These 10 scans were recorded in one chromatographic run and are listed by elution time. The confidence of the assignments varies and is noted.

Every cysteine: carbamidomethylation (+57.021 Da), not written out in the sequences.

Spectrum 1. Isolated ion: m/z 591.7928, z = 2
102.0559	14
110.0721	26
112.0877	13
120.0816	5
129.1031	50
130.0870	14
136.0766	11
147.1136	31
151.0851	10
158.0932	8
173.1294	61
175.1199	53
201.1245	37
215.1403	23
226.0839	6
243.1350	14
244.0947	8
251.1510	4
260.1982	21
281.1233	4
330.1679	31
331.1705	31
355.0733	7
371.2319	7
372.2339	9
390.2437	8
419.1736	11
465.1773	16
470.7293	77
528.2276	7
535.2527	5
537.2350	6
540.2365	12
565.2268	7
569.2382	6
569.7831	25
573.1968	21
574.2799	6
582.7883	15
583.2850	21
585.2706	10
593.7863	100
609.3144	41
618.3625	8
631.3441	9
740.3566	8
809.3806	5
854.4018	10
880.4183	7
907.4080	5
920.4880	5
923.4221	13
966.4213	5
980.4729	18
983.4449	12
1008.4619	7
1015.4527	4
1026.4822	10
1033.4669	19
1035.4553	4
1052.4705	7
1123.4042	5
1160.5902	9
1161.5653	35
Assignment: LENGETIQTR with a sodium ion in place of a proton (+21.982 Da); the site is not settled [good, 90%]
Fragment matches: 470.73 y8(2+); 175.12 y1; 215.14 a2; 583.29 parent-NH3(2+); 980.47 a9; 582.79 parent-H2O(2+); 243.14 b2; 102.06 imm(E); 923.42 y8-NH3; 112.09 imm(R-NH3); 158.09 y1-NH3; 618.36 y5; 1008.46 b9; 1052.47 y9-NH3; 565.23 b5; 537.24 a5; 809.38 y7-NH3; 535.25 y9(2+); 907.41 b8

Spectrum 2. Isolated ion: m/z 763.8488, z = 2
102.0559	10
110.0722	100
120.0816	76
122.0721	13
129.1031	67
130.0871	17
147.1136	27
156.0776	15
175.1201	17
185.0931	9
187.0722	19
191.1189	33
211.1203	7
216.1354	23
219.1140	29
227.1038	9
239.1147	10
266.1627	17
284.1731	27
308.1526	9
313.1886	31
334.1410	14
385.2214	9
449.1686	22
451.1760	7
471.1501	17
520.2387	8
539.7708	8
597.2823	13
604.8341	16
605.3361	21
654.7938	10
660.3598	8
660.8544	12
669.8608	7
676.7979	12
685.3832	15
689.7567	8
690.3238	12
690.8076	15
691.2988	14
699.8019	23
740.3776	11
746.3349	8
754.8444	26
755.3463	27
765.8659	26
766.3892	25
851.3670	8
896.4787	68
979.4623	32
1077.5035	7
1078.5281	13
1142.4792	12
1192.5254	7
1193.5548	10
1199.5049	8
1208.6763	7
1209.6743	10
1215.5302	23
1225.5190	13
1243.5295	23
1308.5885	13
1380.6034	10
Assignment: none found

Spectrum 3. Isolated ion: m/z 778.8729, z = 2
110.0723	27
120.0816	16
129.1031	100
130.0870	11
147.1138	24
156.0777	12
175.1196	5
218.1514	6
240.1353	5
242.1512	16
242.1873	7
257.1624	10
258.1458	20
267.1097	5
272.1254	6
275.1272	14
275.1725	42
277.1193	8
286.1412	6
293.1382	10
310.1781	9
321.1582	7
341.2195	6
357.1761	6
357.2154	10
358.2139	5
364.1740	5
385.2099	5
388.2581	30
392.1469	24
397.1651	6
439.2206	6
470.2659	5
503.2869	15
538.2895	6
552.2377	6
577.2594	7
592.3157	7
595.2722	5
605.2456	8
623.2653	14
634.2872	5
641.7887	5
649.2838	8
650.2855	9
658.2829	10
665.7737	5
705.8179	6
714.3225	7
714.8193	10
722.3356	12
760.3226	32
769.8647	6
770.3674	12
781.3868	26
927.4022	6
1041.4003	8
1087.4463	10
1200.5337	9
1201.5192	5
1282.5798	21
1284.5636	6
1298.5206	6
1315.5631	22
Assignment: IKDLCNSSLNDQK, carrying a sodium ion in place of a proton (+21.982 Da) at an undetermined site [good, 90%]
Fragment matches: 129.10 y1-H2O; 275.17 y2; 147.11 y1; 1315.56 y11; 1282.58 b11; 258.15 y2-NH3; 722.34 y12(2+); 770.37 parent-NH3(2+); 130.09 y1-NH3; 357.22 b3; 257.16 y2-H2O; 1087.45 y9; 658.28 y11(2+); 1200.53 y10; 649.28 y11-H2O(2+); 242.19 b2; 1298.52 y11-NH3; 769.86 parent-H2O(2+); 705.82 b12(2+); 641.79 b11(2+); 364.17 b6-NH3(2+)

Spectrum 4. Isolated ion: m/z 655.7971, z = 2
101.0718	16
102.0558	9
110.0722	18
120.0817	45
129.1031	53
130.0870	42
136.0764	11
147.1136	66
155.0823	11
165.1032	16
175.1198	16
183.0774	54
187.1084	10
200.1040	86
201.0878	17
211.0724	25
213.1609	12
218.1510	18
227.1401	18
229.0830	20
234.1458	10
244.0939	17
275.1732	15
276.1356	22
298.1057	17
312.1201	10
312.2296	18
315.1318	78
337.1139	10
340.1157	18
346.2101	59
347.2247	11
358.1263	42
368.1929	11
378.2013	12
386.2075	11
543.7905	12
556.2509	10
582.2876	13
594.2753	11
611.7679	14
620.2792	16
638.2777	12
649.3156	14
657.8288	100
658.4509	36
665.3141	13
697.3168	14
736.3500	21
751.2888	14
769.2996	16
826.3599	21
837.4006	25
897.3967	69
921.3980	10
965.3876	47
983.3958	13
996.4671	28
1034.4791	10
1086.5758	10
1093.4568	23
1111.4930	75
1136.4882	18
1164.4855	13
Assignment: AQDVAEDVDAGAK, carrying a sodium ion in place of a proton (+21.982 Da) at an undetermined site [good, 90%]
Fragment matches: 200.10 b2; 315.13 b3; 1111.49 y11; 897.40 y9; 147.11 y1; 346.21 y4; 183.08 b2-NH3; 129.10 y1-H2O; 965.39 b9; 130.09 y1-NH3; 996.47 y10; 1093.46 b11; 826.36 y8; 218.15 y2; 1136.49 a12; 244.09 internal QD; 298.11 b3-NH3; 101.07 imm(Q); 620.28 y12(2+); 275.17 y3; 611.77 y12-NH3(2+); 751.29 b7; 1164.49 b12; 556.25 y11(2+)

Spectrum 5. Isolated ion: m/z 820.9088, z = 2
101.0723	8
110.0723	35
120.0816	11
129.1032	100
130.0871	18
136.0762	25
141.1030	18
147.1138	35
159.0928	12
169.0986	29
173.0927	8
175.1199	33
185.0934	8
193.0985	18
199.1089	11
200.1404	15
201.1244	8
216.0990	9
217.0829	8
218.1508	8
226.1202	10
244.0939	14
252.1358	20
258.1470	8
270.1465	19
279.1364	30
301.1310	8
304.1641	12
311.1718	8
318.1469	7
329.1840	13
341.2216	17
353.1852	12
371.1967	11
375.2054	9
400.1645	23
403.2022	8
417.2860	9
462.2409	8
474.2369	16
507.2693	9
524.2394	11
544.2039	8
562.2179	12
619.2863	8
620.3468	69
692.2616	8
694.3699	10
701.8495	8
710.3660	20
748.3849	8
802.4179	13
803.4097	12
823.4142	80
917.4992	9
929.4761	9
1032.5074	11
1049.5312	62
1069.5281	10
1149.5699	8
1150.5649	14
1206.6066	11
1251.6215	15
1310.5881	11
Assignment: GYPATTPEGAYDAAKK isolated at M+1 [good, 90%]
Fragment matches: 129.10 y1-H2O; 1049.53 y10; 147.11 y1; 136.08 imm(Y); 710.37 y14(2+); 252.14 internal PAT-H2O; 270.15 internal PAT; 193.10 a2; 130.09 y1-NH3; 1251.62 y12; 1150.56 y11; 1032.51 y10-NH3; 371.20 internal PATT; 417.29 y4; 701.85 y14-NH3(2+); 318.15 b3

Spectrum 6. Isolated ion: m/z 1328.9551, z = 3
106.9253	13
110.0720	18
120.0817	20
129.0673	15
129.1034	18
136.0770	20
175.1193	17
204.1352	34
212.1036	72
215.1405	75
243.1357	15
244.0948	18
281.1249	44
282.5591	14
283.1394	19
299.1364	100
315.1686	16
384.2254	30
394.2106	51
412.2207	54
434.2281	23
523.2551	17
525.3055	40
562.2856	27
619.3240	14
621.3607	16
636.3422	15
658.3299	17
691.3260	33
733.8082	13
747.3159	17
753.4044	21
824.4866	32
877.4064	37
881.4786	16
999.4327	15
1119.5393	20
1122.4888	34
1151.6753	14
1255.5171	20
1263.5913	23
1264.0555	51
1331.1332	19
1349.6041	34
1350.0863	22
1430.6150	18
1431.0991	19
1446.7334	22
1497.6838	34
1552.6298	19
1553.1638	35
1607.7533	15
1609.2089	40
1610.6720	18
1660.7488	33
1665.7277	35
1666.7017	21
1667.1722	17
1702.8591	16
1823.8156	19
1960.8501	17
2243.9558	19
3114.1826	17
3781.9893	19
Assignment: EIPNSIILDQYGNPAN[+0.9840]PDAHYYGTGYEIWEQTEGK isolated at M+1 [good, 90%]
Fragment matches: 299.14 internal PNS; 215.14 a2; 212.10 internal PN; 412.22 internal IPNS; 1264.06 y22(2+); 281.12 internal PNS-H2O; 525.31 internal PNSII; 1609.21 y28(2+); 877.41 y7; 1665.73 y29(2+); 204.14 y2; 1122.49 y19(2+); 1349.60 y24(2+); 1497.68 y13; 1660.75 y14; 691.33 y6; 562.29 y5; 1263.59 b23-H2O(2+); 434.23 y4; 136.08 imm(Y); 1119.54 y9; 1823.82 y15; 1431.10 y25(2+); 283.14 internal NPA; 2243.96 y19; 110.07 imm(H); 244.09 internal DQ; 129.10 y1-H2O; 523.26 b5-H2O; 1960.85 y16; 315.17 y3-H2O; 243.14 b2; 636.34 b6-H2O

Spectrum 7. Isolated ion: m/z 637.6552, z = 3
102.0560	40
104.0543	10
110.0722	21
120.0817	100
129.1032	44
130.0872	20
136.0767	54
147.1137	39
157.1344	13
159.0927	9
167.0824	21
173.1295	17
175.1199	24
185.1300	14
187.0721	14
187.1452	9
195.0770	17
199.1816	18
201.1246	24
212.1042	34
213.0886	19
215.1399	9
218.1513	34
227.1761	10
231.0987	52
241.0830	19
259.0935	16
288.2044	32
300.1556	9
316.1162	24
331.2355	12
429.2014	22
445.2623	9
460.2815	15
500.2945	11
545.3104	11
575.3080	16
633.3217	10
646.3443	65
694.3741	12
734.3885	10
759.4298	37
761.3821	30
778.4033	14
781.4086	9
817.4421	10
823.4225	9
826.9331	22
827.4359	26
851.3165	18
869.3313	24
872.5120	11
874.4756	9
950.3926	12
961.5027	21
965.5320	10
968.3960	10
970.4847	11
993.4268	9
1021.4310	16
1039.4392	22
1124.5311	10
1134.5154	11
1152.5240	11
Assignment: EEPNFTEVALIADEIAK with a sodium ion in place of a proton (+21.982 Da); the site is not settled [good, 90%]
Fragment matches: 120.08 imm(F); 646.34 y6; 231.10 a2; 129.10 y1-H2O; 102.06 a1; 147.11 y1; 759.43 y7; 218.15 y2; 212.10 internal PN; 827.44 y15(2+) 13C; 201.12 y2-NH3; 869.33 b7; 316.12 internal ADE; 1039.44 b9; 429.20 internal IADE; 826.93 y15(2+); 130.09 y1-NH3; 241.08 b2-H2O; 199.18 internal LI-CO; 851.32 b7-H2O; 259.09 b2; 575.31 y5; 1021.43 b9-H2O; 460.28 y4; 187.07 internal AD; 778.40 y14(2+); 185.13 internal AL; 157.13 internal AL-CO; 331.24 y3; 950.39 b8-H2O; 1152.52 b10; 1134.52 b10-H2O; 872.51 y8; 968.40 b8; 227.18 internal LI; 1124.53 a10; 300.16 internal IAD

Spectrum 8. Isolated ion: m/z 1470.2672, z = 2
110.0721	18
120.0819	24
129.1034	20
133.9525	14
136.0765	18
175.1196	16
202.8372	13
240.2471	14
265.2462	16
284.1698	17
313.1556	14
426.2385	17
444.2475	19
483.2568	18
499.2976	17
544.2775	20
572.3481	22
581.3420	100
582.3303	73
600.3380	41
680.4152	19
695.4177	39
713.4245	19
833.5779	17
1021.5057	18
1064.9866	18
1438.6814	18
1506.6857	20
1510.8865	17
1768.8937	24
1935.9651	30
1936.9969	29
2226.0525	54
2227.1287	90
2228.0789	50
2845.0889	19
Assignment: GVTGTLAIPLAFDSEN[+0.9840]PFEEGLVPVTHK [tentative, 50%]; else GVTGTLAIPLAFDSENPFEEGLVPVTHK isolated at M+1 [speculative, 10%]
Either deamidation, or the instrument picked a heavier isotope.
Fragment matches (first sequence): 581.34 y5; 2227.13 y20; 582.33 b7-H2O; 600.34 b7; 695.42 b8-H2O; 120.08 imm(F); 572.35 a7; 129.10 a2; 544.28 internal PLAFD; 680.42 y6; 713.42 b8; 110.07 imm(H); 284.17 y2

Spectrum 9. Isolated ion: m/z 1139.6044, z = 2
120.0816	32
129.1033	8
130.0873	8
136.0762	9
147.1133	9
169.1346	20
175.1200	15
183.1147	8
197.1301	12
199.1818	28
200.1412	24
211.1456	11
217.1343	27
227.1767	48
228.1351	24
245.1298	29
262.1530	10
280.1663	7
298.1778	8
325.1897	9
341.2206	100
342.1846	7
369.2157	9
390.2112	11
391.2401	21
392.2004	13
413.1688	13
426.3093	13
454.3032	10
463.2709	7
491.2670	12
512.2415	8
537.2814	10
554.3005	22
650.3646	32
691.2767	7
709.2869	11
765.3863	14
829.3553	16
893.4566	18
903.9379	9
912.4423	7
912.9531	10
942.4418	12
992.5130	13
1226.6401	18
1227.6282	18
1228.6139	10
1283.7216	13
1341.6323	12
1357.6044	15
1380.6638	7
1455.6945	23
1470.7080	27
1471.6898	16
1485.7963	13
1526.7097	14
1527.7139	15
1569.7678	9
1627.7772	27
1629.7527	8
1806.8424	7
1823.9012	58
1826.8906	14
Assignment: LLNLPVTANDSFVQDLFQSR isolated at M+1 [firm, 99%]
Fragment matches: 341.22 b3; 1823.90 y16; 227.18 b2; 650.36 y5; 120.08 imm(F); 199.18 a2; 1627.78 y14; 200.14 internal LN-CO; 228.14 internal LN; 1455.69 y12; 169.13 internal PV-CO; 1226.64 y10; 893.46 y7; 175.12 y1; 1527.71 y13 13C; 765.39 y6; 1526.71 y13; 992.51 y8; 426.31 a4; 1341.63 y11; 197.13 internal PV; 390.21 y3; 211.15 internal LP; 262.15 y2; 454.30 b4; 537.28 y4; 369.22 internal PVTA; 325.19 internal NLP; 903.94 y16-NH3(2+); 298.18 internal PVT; 280.17 internal PVT-H2O; 912.44 y16(2+)

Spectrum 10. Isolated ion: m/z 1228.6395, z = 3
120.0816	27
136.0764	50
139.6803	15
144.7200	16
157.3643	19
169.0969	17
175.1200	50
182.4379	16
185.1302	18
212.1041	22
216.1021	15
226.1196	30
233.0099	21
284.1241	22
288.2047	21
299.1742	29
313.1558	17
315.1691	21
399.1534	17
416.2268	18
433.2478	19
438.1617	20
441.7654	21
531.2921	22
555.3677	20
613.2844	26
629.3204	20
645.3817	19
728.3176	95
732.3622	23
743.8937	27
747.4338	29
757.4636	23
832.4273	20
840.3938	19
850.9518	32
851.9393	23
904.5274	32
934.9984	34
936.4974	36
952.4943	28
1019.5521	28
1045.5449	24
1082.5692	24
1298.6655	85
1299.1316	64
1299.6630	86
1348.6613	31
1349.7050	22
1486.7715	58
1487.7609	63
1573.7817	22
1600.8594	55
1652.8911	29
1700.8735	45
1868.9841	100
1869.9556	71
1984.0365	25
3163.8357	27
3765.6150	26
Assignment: ALLSQNGPGIPSTLSGTPNTNSSPQELDFLINELR isolated at M+3 [tentative, 40%]; else ALLSQN[+0.9840]GPGIPSTLSGTPNTNSSPQELDFLINELR isolated at M+2 [speculative, 10%]
Either deamidation, or the instrument picked a heavier isotope.
Fragment matches (first sequence): 1486.77 y12; 175.12 y1; 904.53 y7; 1019.55 y8; 120.08 imm(F); 743.89 y12(2+); 757.46 y6; 531.29 y4; 288.20 y2; 185.13 b2

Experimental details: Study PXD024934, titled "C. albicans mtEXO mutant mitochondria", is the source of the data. The sample comes from Candida albicans. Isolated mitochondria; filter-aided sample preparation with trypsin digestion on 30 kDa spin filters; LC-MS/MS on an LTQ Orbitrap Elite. Recorded for this sample: material: isolated mitochondria; extract: FASP trypsin digest. The proteins were cleaved with trypsin. Setup: LTQ Orbitrap Elite, HCD.